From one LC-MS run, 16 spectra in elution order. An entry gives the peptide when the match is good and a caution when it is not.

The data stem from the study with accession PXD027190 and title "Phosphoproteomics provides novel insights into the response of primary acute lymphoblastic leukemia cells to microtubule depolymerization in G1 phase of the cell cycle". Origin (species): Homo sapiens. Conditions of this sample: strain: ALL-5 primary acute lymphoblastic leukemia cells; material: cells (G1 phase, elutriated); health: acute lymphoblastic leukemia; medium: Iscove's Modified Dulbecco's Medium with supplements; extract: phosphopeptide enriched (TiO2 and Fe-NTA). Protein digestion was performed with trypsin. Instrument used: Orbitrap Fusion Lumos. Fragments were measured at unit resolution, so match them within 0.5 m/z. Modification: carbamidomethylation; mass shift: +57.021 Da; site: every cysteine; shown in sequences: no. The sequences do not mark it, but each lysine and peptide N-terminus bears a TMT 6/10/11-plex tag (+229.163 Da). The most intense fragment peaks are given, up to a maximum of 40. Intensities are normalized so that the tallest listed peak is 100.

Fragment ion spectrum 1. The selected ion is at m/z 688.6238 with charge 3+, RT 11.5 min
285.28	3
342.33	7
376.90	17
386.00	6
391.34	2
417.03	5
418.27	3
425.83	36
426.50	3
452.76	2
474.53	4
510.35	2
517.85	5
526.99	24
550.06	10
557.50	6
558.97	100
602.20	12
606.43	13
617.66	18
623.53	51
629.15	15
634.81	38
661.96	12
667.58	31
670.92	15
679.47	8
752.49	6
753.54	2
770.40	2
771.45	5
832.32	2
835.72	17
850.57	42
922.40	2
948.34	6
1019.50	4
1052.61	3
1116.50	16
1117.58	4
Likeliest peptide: RNS[Phospho]NS[Phospho]PPSPSSM[Oxidation]NQR
Confidence: firm, 99%
Calculated monoisotopic mass: 2062.8496 Da | From protein: Interferon regulatory factor 2-binding protein 2 (IRF2BP2, Q7Z5L9)
Interpreted peaks: 342.33 b4-98^2+, 391.34 b4^2+, 417.03 y3, 425.83 b5-98^2+, 510.35 y9^2+, 558.97 y10^2+, 606.43 b8-18^2+, 667.58 b3, 832.32 b13-98^2+, 922.40 y8, 948.34 b5, 1019.50 y9, 1116.50 y10, 1117.58 y10 isotope

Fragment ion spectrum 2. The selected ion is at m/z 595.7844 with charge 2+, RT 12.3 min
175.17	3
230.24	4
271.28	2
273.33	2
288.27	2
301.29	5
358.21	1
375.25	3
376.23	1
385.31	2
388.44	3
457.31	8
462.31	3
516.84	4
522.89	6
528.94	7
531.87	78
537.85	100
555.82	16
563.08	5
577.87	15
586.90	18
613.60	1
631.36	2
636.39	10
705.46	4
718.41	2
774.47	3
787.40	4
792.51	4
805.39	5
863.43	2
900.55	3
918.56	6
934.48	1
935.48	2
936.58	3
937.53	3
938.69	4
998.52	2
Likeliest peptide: ASS[Phospho]SSSSIR
Confidence: good, 95%
Calculated monoisotopic mass: 1189.5543 Da | From protein: Pro-interleukin-16 (IL16, Q14005)
Interpreted peaks: 175.17 y1, 288.27 y2, 301.29 b1, 375.25 y3, 457.31 b3-98, 462.31 y4, 586.90 precursor-18^2+, 631.36 b5-98, 636.39 y6, 705.46 y7-98, 718.41 b6-98, 792.51 y8-98, 805.39 b7-98, 918.56 b8-98, 998.52 b8-18

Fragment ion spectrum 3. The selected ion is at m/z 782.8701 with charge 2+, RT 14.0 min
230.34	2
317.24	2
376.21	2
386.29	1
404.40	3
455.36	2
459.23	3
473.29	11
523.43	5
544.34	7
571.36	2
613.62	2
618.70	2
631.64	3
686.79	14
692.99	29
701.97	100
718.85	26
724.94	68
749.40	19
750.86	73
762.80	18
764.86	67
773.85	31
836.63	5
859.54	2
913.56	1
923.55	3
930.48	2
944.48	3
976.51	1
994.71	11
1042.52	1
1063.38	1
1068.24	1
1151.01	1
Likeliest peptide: SSS[Phospho]ASSPEM[Oxidation]K
Confidence: good, 85%
Not ruled out: SS[Phospho]SASSPEM[Oxidation]K (speculative, 10%)
The fragments leave the site open.
Calculated monoisotopic mass: 1563.7257 Da | From protein: Serine/arginine repetitive matrix protein 2 (SRRM2, Q9UQ35)
Interpreted peaks for the leading candidate: 317.24 b1, 404.40 b2, 473.29 b3-98, 523.43 y2, 544.34 b4-98, 571.36 b3, 631.64 b5-98, 749.40 y4, 773.85 precursor-18^2+, 836.63 y5, 913.56 b7, 923.55 y6, 944.48 b8-98, 994.71 y7, 1042.52 b8

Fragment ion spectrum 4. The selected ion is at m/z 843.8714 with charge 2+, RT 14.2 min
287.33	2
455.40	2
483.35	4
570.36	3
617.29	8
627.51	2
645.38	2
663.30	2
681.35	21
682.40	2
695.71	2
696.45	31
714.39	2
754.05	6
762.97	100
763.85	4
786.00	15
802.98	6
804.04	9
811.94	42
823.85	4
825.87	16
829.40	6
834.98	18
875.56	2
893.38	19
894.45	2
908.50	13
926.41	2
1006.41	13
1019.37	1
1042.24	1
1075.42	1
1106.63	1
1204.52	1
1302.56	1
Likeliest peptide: GPVSGS[Phospho]PDSM[Oxidation]NASR
Confidence: good, 85%
Not ruled out: anything else (speculative, 15%)
Calculated monoisotopic mass: 1685.7283 Da | From protein: Inhibitor of nuclear factor kappa-B kinase subunit beta (IKBKB, O14920)
Interpreted peaks: 483.35 b3, 570.36 b4, 681.35 y6, 682.40 y6 isotope, 696.45 b6-98, 834.98 precursor-18^2+, 875.56 y8-18, 893.38 y8, 894.45 y8 isotope, 908.50 b8-98, 1006.41 b8, 1019.37 y10-98, 1302.56 y13-98

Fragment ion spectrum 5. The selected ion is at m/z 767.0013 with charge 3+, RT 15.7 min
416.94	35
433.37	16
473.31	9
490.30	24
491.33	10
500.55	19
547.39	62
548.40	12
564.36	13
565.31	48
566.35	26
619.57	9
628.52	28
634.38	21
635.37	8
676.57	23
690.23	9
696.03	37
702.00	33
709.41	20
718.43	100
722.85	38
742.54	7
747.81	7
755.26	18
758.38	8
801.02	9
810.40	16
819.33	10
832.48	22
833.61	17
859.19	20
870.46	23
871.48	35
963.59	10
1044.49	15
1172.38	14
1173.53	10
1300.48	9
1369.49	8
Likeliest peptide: SQSS[Phospho]DTEQQS[Phospho]PTSGGGK
Confidence: speculative, 35%
Not ruled out: SQS[Phospho]SDTEQQS[Phospho]PTSGGGK (speculative, 30%); S[Phospho]QSSDTEQQS[Phospho]PTSGGGK (speculative, 20%); SQSSDT[Phospho]EQQS[Phospho]PTSGGGK (speculative, 10%)
The fragments leave the site open.
From protein: Eukaryotic translation initiation factor 4B (EIF4B, P23588)
Interpreted peaks for the leading candidate: 416.94 y7^2+, 433.37 y2, 473.31 y3-17, 490.30 y3, 491.33 y3 isotope, 500.55 y8^2+, 547.39 y4, 548.40 y4 isotope, 564.36 y9^2+, 628.52 y10^2+, 634.38 y5, 635.37 y5 isotope, 718.43 y6-17, 801.02 y13^2+, 832.48 y7, 1044.49 b7, 1172.38 b8, 1173.53 b8 isotope, 1300.48 b9, 1369.49 b10-98

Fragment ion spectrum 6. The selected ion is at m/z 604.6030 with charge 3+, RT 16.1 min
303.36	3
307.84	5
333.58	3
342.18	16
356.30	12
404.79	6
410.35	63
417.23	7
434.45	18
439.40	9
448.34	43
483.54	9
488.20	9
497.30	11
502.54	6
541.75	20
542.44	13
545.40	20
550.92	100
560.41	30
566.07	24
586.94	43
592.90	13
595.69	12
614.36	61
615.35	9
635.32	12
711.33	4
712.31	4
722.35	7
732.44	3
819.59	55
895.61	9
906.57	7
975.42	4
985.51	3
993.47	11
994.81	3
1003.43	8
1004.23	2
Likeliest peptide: NSNS[Phospho]PPSPSSMNQR
Confidence: fair, 75%
Not ruled out: NS[Phospho]NSPPSPSSMNQR (speculative, 20%)
The fragments leave the site open.
From protein: Interferon regulatory factor 2-binding protein 2 (IRF2BP2, Q7Z5L9)
Interpreted peaks for the leading candidate: 303.36 y2, 410.35 y7^2+, 417.23 y3, 448.34 b7-98^2+, 488.20 b7-18^2+, 502.54 y9^2+, 541.75 y10-18^2+, 545.40 b3, 550.92 y10^2+, 614.36 b4-98, 615.35 b4-98 isotope, 635.32 y5, 711.33 b5-98, 722.35 y6, 819.59 b13^2+ or y7, 895.61 b7-98, 975.42 b7-18, 985.51 y9-18, 993.47 b7, 1003.43 y9

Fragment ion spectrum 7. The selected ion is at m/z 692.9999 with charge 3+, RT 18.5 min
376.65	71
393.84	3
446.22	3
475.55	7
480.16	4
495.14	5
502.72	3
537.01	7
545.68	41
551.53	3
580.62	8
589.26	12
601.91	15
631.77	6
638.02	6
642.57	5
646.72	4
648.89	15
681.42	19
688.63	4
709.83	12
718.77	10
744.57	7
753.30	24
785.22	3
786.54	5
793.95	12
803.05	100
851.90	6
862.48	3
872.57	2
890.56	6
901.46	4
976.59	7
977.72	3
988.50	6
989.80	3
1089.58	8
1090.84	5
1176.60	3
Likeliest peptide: TGNESGSNLSDSGS[Phospho]VK
Confidence: good, 85%
Not ruled out: TGNESGSNLSDS[Phospho]GSVK (speculative, 15%)
The fragments leave the site open.
Calculated monoisotopic mass: 2075.9778 Da | From protein: CAP-Gly domain-containing linker protein 2 (CLIP2, Q9UDT6)
Interpreted peaks for the leading candidate: 376.65 y1, 446.22 y7-98^2+, 475.55 y2, 495.14 y7^2+, 545.68 b9^2+, 551.53 y8^2+, 589.26 b10^2+, 642.57 y3, 646.72 b11^2+, 688.63 y5-98, 718.77 b13^2+ or b5, 753.30 b14-98^2+, 786.54 y5, 862.48 b7, 890.56 y7-98, 976.59 b8, 977.72 b8 isotope, 988.50 y7, 1089.58 b9, 1176.60 b10

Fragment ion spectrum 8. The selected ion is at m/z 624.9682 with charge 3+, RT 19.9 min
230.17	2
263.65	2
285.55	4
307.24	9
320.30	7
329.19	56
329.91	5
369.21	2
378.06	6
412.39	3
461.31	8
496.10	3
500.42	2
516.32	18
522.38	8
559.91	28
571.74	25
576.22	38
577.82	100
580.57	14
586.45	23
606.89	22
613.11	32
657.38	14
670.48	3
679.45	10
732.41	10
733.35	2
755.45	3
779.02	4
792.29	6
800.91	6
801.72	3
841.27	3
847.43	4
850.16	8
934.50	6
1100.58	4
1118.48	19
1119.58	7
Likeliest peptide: RTTS[Phospho]PSSDTDLLDR
Confidence: fair, 80%
Not ruled out: RT[Phospho]TSPSSDTDLLDR (speculative, 10%); RTT[Phospho]SPSSDTDLLDR (speculative, 5%)
The fragments leave the site open.
From protein: PHD finger protein 12 (PHF12, Q96QT6)
Interpreted peaks for the leading candidate: 329.19 b4-98^2+, 516.32 y4, 522.38 b8-98^2+, 559.91 y10^2+, 571.74 b8^2+, 657.38 b4-98, 670.48 b10-18^2+, 679.45 b10^2+, 732.41 y6, 733.35 y6 isotope, 755.45 b4, 792.29 b12^2+, 800.91 b13-98^2+, 847.43 y7, 850.16 b13^2+, 934.50 y8, 1100.58 y10-18, 1118.48 y10, 1119.58 y10 isotope

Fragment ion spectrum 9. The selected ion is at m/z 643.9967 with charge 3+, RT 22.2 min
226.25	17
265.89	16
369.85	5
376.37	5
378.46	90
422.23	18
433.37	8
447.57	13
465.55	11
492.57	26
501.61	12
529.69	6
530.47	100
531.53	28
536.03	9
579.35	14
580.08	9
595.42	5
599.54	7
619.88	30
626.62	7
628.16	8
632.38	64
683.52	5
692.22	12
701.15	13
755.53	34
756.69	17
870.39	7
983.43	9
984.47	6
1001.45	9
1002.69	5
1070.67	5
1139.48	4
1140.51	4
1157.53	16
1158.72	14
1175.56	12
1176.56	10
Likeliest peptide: AMS[Phospho]TTSISSPQPGK
Confidence: tentative, 55%
Not ruled out: AMSTT[Phospho]SISSPQPGK (speculative, 15%); AMST[Phospho]TSISSPQPGK (speculative, 15%); AMSTTS[Phospho]ISSPQPGK (speculative, 10%)
The fragments leave the site open.
From protein: Drebrin-like protein (DBNL, Q9UJU6)
Interpreted peaks for the leading candidate: 265.89 y3^2+, 376.37 y1, 378.46 y5^2+, 433.37 y2, 465.55 y7^2+, 492.57 b7-18^2+, 501.61 b7^2+, 530.47 y3, 531.53 y3 isotope, 536.03 b8-18^2+, 579.35 b9-18^2+, 628.16 b10-18^2+, 701.15 b11^2+ or y12-98^2+, 755.53 y5, 756.69 y5 isotope, 870.39 b6-18, 983.43 b7-18, 984.47 b7-18 isotope, 1001.45 b7, 1070.67 b8-18, 1157.53 b9-18, 1158.72 b9-18 isotope, 1175.56 b9, 1176.56 b9 isotope

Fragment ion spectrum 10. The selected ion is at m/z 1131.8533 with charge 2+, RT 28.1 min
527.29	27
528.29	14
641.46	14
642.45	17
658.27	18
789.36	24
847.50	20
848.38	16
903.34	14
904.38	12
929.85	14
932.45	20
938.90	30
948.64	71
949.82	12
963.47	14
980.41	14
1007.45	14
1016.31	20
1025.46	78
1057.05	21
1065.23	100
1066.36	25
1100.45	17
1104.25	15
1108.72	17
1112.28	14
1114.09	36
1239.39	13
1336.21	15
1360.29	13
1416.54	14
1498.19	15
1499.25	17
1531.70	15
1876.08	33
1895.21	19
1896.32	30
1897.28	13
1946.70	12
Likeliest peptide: SPLNDM[Oxidation]S[Phospho]DDDDDDDSS[Phospho]D
Confidence: tentative, 40%
Not ruled out: SPLNDM[Oxidation]S[Phospho]DDDDDDDS[Phospho]SD (speculative, 35%); SPLNDM[Oxidation]SDDDDDDDS[Phospho]S[Phospho]D (speculative, 10%); anything else (speculative, 15%)
The fragments leave the site open.
From protein: Pleckstrin homology domain-containing family F member 2 (PLEKHF2, Q9H8W4)
Interpreted peaks for the leading candidate: 527.29 b3, 641.46 b4, 903.34 b6, 963.47 y8, 980.41 y9-98, 1360.29 y11, 1876.08 b14, 1946.70 y16

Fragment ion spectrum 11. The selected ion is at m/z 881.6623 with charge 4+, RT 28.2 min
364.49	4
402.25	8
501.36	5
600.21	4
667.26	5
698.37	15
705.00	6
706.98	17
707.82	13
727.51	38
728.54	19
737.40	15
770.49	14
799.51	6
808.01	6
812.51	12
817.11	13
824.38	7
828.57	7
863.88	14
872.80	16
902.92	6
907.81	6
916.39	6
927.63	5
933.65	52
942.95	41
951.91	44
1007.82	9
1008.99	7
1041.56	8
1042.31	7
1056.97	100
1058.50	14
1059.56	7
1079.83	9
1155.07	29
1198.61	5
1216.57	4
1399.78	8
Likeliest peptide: VDGETAS[Phospho]DSESRAESAPLPVSADDTPEVLNR
Confidence: speculative, 25%
Not ruled out: VDGETASDS[Phospho]ESRAESAPLPVSADDTPEVLNR (speculative, 20%); VDGETASDSES[Phospho]RAESAPLPVSADDTPEVLNR (speculative, 20%); VDGETASDSESRAES[Phospho]APLPVSADDTPEVLNR (speculative, 15%); anything else (speculative, 20%)
The fragments leave the site open.
Interpreted peaks for the leading candidate: 364.49 y6^2+, 402.25 y3, 706.98 y13^2+, 727.51 y6, 728.54 y6 isotope, 808.01 b13^2+, 828.57 y7, 872.80 b14^2+, 1007.82 b18-98^2+, 1041.56 y9-17, 1056.97 b18^2+, 1058.50 y9, 1059.56 y9 isotope, 1216.57 y11

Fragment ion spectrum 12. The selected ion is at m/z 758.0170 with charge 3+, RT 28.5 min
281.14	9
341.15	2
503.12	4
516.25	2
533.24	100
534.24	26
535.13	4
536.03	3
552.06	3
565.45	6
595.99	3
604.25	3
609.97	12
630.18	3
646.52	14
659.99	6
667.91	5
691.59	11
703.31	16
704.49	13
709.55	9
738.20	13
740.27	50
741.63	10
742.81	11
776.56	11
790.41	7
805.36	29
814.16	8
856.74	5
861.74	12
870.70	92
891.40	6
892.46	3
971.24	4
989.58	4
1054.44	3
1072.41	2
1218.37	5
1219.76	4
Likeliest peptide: SSSMSS[Phospho]LTGAYTSGIPSSSR
Confidence: speculative, 30%
Not ruled out: SSSMS[Phospho]SLTGAYTSGIPSSSR (speculative, 20%); SSS[Phospho]MSSLTGAYTSGIPSSSR (speculative, 15%); SS[Phospho]SMSSLTGAYTSGIPSSSR (speculative, 15%); anything else (speculative, 20%)
The fragments leave the site open.
Interpreted peaks for the leading candidate: 516.25 y5-17, 533.24 y5, 534.24 y5 isotope, 604.25 b4-18, 609.97 b10^2+, 646.52 y6, 691.59 b11^2+, 703.31 y7, 741.63 b12^2+, 790.41 y8, 870.70 b15^2+, 1054.44 y10, 1072.41 b8-18, 1218.37 b10

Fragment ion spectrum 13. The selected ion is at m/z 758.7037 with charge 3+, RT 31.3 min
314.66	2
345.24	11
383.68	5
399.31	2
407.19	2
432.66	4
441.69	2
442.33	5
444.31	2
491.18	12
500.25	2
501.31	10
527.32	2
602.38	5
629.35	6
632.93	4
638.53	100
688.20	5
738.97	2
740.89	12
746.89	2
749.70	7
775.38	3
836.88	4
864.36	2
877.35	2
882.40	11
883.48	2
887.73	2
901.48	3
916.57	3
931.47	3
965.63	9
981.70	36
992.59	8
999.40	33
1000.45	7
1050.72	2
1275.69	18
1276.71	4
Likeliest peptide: GSGS[Phospho]QSSVPSVDQFTGVGIR
Confidence: tentative, 60%
Not ruled out: GSGSQS[Phospho]SVPSVDQFTGVGIR (speculative, 20%); GS[Phospho]GSQSSVPSVDQFTGVGIR (speculative, 15%)
The fragments leave the site open.
From protein: Structural maintenance of chromosomes protein 3 (SMC3, Q9UQE7)
Interpreted peaks for the leading candidate: 345.24 y3, 444.31 y4, 500.25 b4-98, 501.31 y5, 602.38 y6, 629.35 y12-18^2+, 632.93 b11-18^2+, 638.53 y12^2+, 775.38 y15^2+, 836.88 b14^2+, 882.40 b7-18, 883.48 b7-18 isotope, 901.48 b8-98, 965.63 b17^2+, 992.59 y9, 999.40 b8, 1000.45 b8 isotope, 1275.69 y12, 1276.71 y12 isotope

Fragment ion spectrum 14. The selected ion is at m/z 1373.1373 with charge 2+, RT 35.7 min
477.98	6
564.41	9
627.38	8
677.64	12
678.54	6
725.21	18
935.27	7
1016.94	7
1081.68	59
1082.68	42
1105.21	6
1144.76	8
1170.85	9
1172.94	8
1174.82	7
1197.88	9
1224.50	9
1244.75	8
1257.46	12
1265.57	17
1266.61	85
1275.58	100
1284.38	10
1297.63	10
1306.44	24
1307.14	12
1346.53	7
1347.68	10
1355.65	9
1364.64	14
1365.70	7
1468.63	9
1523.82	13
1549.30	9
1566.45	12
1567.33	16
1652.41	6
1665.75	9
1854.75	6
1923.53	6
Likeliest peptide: AAS[Phospho]ADSTTEGT[Phospho]PADGFTVLSTK
Confidence: tentative, 50%
Not ruled out: AAS[Phospho]ADS[Phospho]TTEGTPADGFTVLSTK (speculative, 20%); AAS[Phospho]ADSTT[Phospho]EGTPADGFTVLSTK (speculative, 10%); AAS[Phospho]ADST[Phospho]TEGTPADGFTVLSTK (speculative, 10%); anything else (speculative, 10%)
The fragments leave the site open.
From protein: Core histone macro-H2A.1 (MACROH2A1, O75367)
Interpreted peaks for the leading candidate: 564.41 y3, 627.38 b5-98, 677.64 y4, 678.54 y4 isotope, 725.21 b5, 1081.68 y8, 1082.68 y8 isotope, 1346.53 y11-18, 1347.68 y11-17, 1566.45 b14-98

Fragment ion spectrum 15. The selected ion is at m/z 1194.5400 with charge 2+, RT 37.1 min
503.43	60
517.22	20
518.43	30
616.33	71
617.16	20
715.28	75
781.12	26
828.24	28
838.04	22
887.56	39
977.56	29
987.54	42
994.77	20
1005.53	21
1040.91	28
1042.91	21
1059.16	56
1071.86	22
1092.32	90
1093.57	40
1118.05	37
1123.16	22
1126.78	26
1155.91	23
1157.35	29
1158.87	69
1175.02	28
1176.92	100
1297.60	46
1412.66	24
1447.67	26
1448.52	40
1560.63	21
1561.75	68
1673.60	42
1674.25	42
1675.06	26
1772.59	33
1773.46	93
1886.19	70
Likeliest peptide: TSVATQCDPEEIIVLSDS[Phospho]D
Confidence: fair, 70%
Not ruled out: TSVATQCDPEEIIVLS[Phospho]DSD (speculative, 20%)
The fragments leave the site open.
From protein: Death domain-associated protein 6 (DAXX, Q9UER7)
Interpreted peaks for the leading candidate: 503.43 y4, 517.22 b3, 518.43 y5-98, 616.33 y5, 617.16 y5 isotope, 715.28 y6, 828.24 y7, 977.56 b7, 1092.32 b8, 1447.67 b11, 1560.63 b12, 1886.19 b15

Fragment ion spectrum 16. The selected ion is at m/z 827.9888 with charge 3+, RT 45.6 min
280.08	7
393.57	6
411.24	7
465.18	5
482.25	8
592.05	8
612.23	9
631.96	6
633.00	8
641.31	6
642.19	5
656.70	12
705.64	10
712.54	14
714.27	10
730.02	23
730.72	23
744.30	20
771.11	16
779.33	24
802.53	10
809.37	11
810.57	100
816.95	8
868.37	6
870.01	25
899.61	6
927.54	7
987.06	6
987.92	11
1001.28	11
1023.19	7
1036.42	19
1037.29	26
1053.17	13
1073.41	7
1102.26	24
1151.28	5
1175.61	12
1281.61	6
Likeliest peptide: YFAES[Phospho]DEEEDDVDFAMFN
Confidence: fair, 80%
Not ruled out: Y[Phospho]FAESDEEEDDVDFAMFN (speculative, 5%)
The fragments leave the site open.
From protein: DNA topoisomerase 2-beta (TOP2B, Q02880)
Interpreted peaks for the leading candidate: 280.08 y2, 411.24 y3, 465.18 y4-17, 482.25 y4, 612.23 y5-17, 656.70 b9-98^2+, 705.64 b9^2+, 714.27 b10-98^2+, 744.30 y6, 771.11 b11-98^2+, 809.37 b5-98, 870.01 b12^2+, 1001.28 b14^2+, 1036.42 b15^2+, 1053.17 b16-98^2+, 1073.41 y9, 1102.26 b16^2+, 1151.28 b7, 1175.61 b17^2+